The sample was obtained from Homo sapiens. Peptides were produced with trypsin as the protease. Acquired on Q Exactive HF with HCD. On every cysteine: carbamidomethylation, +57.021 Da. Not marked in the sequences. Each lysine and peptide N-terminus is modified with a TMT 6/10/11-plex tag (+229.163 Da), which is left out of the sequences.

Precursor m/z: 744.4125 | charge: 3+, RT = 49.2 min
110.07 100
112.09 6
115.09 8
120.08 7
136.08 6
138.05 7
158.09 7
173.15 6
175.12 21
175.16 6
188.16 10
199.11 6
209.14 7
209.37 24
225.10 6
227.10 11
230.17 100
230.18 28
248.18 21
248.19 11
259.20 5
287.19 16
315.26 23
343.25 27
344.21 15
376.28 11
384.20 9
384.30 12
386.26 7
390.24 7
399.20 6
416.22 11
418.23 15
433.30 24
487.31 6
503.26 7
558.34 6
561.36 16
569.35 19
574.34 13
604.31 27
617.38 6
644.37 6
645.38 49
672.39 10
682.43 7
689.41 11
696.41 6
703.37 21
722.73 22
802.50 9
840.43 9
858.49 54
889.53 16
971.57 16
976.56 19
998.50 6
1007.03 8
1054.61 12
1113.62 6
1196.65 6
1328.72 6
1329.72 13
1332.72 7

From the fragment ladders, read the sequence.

With m/z 744.4125 and charge 3+, the precursor has a neutral mass of 2230.216 Da.

y ions: C-terminus first, starting mass water plus a proton (19.018):
y1 376.28: +357.26 = K(+229.16)
y2 433.30: +57.02 = G
y3 561.36: +128.06 = Q
y4 689.41: +128.05 = Q
y5 802.50: +113.09 = L/I
y6 889.53: +87.03 = S
y7 976.56: +87.03 = S
y8 1113.62: +137.06 = H
Remaining mass between the last y ion and MH+: 1117.60 = a gap, not read here

b series, N-terminal end first, starting from the mass of a proton (1.007):
b1 287.19: +286.18 = G with the terminal +229.16
b2 386.26: +99.07 = V
b3 487.31: +101.05 = T
b4 574.34: +87.03 = S
b5 645.38: +71.04 = A
b7 858.49: +213.11 = a gap that could be G + R, or N + V
b8 971.57: +113.08 = L/I

From b 971.57, y 1113.62 and the neutral mass: 147.04 = M(+15.99)

Partial sequence: GVTSA(213.11 Da)LM(ox)HSSLQQGK. I and L are not distinguished.

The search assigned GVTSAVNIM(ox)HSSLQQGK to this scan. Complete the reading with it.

The gap of 213.11 is VN, calculated 213.111.
The peptide's calculated mass is 2230.215 Da.

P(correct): 99%
Assigned peaks: 110.07 (immonium H); 230.17 (whole tag); 259.20 (a(1)); 287.19 (b(1)); 376.28 (y(1)); 386.26 (b(2)); 433.30 (y(2)); 487.31 (b(3)); 561.36 (y(3)); 574.34 (b(4)); 617.38 (a(5)); 645.38 (b(5)); 672.39 (y(4)-NH3); 689.41 (y(4)); 802.50 (y(5)); 858.49 (b(7)); 889.53 (y(6)); 971.57 (b(8)); 976.56 (y(7)); 1054.61 (b(9)-CH4SO); 1113.62 (y(8)); 1196.65 (y(9)-CH4SO)
Probable second peptide in the scan: IPEINSSDM(ox)SAHVTSPSGR [z=3] - 175.12 (y(1)); 416.22 (y(4)); 503.26 (y(5)); 569.35 (b(3)); 604.31 (y(6)); 682.43 (b(4)); 703.37 (y(7)); 840.43 (y(8)); 998.50 (y(10))